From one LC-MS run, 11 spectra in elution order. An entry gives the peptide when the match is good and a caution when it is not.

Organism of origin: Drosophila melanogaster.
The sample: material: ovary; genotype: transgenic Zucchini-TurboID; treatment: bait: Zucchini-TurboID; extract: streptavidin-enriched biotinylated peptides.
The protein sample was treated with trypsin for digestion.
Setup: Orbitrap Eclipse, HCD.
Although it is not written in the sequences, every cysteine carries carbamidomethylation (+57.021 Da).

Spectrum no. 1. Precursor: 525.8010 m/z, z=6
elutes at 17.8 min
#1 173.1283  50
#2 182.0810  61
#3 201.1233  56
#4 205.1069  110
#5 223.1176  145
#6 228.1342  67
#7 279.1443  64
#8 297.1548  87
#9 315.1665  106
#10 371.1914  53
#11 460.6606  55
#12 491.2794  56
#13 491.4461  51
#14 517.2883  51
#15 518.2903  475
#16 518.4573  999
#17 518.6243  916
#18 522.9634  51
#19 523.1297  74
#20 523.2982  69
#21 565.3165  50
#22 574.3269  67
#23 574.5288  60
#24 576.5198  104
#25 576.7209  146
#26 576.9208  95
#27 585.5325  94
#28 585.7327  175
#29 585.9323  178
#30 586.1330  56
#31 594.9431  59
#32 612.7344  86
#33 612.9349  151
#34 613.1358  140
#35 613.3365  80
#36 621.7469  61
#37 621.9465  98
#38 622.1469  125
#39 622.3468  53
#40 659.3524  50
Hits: none found

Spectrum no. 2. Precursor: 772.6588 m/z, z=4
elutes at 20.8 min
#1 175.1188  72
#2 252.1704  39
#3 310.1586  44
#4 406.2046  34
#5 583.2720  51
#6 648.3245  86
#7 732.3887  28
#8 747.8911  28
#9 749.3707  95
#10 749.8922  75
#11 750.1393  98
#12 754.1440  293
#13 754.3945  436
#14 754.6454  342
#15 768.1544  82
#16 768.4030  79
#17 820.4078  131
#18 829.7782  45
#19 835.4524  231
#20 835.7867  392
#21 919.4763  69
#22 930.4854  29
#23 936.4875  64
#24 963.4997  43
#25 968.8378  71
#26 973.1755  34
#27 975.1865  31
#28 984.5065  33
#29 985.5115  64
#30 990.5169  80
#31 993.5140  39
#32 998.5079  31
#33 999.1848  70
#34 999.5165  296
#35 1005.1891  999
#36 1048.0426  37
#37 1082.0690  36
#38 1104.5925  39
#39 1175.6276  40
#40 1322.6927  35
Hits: no confident match

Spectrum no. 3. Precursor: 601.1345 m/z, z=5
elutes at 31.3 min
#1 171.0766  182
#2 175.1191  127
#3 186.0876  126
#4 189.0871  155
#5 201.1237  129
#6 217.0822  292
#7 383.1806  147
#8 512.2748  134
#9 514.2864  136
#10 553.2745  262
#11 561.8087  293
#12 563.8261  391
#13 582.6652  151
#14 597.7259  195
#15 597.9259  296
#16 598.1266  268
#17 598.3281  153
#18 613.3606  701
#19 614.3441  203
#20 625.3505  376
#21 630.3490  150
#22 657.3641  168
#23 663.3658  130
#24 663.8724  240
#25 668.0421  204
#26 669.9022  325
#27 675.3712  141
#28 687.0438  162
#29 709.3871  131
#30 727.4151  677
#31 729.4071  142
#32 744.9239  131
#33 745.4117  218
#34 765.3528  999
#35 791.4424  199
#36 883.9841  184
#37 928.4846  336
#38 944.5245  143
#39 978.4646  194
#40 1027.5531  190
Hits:
#1 VAPRAVFTTGQGASAVGLTAYVRRNPVSR 0.65
Annotation: 175.1191 (y1) | 582.6652 (y16(3+)) | 597.7259 (prec-NH3(5+)) | 597.9259 (prec-NH3(5+) 13C) | 598.1266 (prec-NH3(5+) 13C2) | 598.3281 (prec-NH3(5+) 13C3) | 625.3505 (y18(3+)) | 668.0421 (y19(3+)) | 687.0438 (y20(3+)) | 744.9239 (y13(2+)) | 883.9841 (b19-H2O(2+)) | 944.5245 (y27(3+))

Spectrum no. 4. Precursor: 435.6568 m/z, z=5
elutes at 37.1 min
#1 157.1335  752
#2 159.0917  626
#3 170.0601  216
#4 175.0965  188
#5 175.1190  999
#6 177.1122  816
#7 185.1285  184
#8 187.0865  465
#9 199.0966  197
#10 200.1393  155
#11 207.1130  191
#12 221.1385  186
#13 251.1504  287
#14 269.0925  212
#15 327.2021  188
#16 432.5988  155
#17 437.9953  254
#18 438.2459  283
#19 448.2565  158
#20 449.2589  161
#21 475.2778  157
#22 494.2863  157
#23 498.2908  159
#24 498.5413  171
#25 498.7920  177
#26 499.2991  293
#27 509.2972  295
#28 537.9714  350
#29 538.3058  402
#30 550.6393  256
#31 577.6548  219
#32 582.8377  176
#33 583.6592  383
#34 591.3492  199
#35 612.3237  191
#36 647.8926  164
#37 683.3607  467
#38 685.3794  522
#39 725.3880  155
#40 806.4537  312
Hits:
#1 ALKLHSTELFSRFITVRR 0.90
Backbone bonds with an ion: 7 of 17; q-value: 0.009
Annotation: 157.1335 (a2) | 175.1190 (y1) | 185.1285 (b2) | 475.2778 (y11(3+)) | 509.2972 (y8-NH3(2+)) | 537.9714 (y13(3+)) | 538.3058 (y13(3+) 13C) | 582.8377 (y9-NH3(2+)) | 583.6592 (y14(3+)) | 591.3492 (y9(2+)) | 647.8926 (y10(2+)) | 806.4537 (y13(2+))

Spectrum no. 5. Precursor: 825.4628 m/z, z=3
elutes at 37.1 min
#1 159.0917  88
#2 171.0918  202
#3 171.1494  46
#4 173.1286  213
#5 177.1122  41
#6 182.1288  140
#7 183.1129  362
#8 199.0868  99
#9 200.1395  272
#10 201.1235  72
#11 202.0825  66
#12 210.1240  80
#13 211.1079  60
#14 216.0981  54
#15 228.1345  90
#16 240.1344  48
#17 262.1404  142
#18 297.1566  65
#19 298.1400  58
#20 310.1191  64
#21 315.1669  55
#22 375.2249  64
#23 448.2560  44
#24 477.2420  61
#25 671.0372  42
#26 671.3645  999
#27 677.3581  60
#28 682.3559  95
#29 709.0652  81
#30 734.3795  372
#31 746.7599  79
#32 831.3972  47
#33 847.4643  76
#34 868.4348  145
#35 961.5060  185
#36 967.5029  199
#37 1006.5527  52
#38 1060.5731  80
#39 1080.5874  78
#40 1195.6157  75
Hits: no peptide assigned

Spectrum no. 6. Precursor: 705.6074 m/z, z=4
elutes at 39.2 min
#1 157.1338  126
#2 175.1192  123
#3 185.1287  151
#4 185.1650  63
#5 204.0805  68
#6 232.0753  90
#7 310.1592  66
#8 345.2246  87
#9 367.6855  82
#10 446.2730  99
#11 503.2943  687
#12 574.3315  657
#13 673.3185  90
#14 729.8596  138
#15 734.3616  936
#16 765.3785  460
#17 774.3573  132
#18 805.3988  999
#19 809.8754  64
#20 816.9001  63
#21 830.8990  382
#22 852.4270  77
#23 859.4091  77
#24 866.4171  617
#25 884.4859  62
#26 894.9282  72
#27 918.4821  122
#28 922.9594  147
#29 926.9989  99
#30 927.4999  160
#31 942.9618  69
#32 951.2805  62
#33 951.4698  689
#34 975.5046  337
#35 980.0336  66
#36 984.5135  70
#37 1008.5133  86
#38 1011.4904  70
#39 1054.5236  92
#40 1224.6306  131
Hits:
#1 M[Oxidation]LPQTPPHGLK[Acetyl]VMSGAEENRHYLR 0.90
Backbone bonds with an ion: 5 of 23; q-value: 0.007
Annotation: 816.9001 (b15(2+)) | 852.4270 (b16(2+)) | 866.4171 (y14(2+)) | 922.9594 (y15(2+)) | 942.9618 (y16-NH3(2+)) | 951.4698 (y16(2+)) | 1011.4904 (y17-NH3(2+))

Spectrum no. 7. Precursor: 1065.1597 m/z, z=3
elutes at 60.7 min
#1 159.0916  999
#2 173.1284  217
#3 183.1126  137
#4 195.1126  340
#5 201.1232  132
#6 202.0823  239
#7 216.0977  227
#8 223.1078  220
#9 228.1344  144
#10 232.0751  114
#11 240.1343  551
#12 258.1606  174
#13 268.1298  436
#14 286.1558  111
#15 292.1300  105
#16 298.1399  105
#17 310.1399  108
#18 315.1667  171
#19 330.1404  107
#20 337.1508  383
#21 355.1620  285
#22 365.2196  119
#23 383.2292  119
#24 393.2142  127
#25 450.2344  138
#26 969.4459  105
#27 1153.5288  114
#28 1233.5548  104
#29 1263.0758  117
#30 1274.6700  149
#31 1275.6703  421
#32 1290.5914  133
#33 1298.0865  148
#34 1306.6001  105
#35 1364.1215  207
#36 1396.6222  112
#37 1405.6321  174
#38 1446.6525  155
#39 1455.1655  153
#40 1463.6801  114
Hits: no reliable match

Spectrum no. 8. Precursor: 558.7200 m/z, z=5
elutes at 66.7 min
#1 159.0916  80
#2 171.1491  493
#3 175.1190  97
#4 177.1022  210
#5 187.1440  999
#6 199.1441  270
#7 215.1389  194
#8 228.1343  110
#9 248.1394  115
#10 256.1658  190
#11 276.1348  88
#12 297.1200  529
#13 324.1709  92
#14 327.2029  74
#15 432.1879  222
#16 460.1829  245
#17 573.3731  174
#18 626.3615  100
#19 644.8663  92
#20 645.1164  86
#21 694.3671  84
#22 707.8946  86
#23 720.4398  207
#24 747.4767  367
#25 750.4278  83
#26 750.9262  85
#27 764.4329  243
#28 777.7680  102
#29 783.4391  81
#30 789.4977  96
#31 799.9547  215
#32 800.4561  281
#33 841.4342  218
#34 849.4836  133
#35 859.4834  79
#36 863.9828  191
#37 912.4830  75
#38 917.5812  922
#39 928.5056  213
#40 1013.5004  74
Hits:
#1 TLGGLEIQLRLRDYLAQEFNALKK 0.90
Backbone bonds with an ion: 5 of 23; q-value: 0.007
Annotation: 187.1440 (a2) | 215.1389 (b2) | 228.1343 (int(LGG)) | 573.3731 (y5) | 720.4398 (y6) | 783.4391 (y19(3+)) | 849.4836 (y7)

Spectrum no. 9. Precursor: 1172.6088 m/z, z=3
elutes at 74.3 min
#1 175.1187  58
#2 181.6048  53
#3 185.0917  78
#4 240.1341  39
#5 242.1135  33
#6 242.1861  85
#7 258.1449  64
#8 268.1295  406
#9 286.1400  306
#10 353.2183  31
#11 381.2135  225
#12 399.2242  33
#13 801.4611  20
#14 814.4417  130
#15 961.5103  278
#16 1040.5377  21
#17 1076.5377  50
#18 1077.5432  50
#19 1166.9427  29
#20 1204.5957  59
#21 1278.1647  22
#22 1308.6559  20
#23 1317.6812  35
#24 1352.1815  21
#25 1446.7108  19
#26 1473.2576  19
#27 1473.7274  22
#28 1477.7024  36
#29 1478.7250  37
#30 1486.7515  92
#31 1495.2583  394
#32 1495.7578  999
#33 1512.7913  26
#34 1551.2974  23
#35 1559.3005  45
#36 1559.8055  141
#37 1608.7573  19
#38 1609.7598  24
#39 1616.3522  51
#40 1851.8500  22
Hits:
#1 [Acetyl]-AATLKPYLTAVRHSLTAAMCLQDFPSQVVER 0.99
Backbone bonds with an ion: 13 of 30; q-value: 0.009
Annotation: 175.1187 (y1) | 185.0917 (b2) | 242.1861 (int(LK)) | 258.1449 (a3) | 268.1295 (b3-H2O) | 286.1400 (b3) | 381.2135 (b4-H2O) | 399.2242 (b4) | 814.4417 (y7) | 961.5103 (y8) | 1076.5377 (y9) | 1077.5432 (y9 13C) | 1166.9427 (prec-NH3(3+)) | 1204.5957 (y10) | 1278.1647 (b23(2+)) | 1308.6559 (y23(2+)) | 1317.6812 (y11) | 1477.7024 (y12) | 1486.7515 (y26-NH3(2+)) | 1495.2583 (y26(2+)) | 1495.7578 (y26(2+) 13C) | 1559.3005 (y27(2+)) | 1559.8055 (y27(2+) 13C) | 1608.7573 (y13) | 1609.7598 (y13 13C)

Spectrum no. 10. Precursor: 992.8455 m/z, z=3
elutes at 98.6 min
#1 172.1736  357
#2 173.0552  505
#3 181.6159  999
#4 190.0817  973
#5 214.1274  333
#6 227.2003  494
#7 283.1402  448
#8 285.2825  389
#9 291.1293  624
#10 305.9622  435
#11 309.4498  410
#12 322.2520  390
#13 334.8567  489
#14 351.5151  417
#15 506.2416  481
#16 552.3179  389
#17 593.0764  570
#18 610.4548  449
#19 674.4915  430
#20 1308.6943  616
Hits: unassigned

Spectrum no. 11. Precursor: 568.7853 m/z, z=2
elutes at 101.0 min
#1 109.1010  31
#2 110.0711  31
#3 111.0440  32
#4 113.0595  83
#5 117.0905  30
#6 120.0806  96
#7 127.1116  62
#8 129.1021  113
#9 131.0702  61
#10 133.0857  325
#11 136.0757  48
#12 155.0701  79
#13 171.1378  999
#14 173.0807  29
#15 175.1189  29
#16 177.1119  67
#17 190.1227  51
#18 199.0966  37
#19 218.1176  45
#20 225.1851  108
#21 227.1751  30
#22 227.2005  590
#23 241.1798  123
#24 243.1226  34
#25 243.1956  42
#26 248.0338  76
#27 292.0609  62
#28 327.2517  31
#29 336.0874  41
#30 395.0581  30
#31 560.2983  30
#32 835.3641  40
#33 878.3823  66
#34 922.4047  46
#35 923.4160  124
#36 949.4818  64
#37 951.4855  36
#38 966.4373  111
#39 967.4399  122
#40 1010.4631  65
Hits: no peptide assigned